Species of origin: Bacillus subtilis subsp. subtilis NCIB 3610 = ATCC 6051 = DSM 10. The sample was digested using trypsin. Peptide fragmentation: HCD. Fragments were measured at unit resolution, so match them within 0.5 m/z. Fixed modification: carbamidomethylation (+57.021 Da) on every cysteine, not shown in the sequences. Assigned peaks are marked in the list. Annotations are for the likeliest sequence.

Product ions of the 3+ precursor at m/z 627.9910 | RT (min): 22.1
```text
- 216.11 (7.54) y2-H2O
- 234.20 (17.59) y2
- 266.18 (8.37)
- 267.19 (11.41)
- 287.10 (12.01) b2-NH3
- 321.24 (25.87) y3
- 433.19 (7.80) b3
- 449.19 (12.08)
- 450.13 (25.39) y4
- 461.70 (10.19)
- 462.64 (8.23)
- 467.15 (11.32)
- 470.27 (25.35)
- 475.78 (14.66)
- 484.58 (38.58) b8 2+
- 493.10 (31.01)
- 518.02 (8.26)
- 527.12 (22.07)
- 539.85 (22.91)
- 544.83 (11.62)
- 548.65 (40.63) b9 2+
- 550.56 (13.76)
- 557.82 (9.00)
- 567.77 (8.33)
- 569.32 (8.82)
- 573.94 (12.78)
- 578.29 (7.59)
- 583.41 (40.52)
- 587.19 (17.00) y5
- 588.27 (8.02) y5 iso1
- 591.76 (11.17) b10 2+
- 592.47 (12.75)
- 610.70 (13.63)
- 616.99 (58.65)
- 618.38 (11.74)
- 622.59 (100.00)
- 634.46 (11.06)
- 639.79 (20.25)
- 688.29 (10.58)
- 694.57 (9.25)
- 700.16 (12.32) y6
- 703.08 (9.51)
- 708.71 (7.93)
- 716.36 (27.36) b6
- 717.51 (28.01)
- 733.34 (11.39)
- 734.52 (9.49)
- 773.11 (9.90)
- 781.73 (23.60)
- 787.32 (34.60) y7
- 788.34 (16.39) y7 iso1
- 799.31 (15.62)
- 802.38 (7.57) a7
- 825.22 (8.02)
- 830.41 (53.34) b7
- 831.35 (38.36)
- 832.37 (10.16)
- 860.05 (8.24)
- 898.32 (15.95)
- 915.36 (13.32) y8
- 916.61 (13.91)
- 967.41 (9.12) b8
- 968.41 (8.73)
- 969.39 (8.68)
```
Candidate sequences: {"FRELAVNHQSLHESSK": "confident, 99%"}
Mods: none | Mass error: +1.0 ppm | Share of listed intensity explained: 33% | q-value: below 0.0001 | Source protein: Uncharacterized protein YxbC (yxbC, P46327) | Position in protein: 262-277 | Organism: Bacillus subtilis | Residues the ladder does not order: F1-E3, L4-V6, S15-K16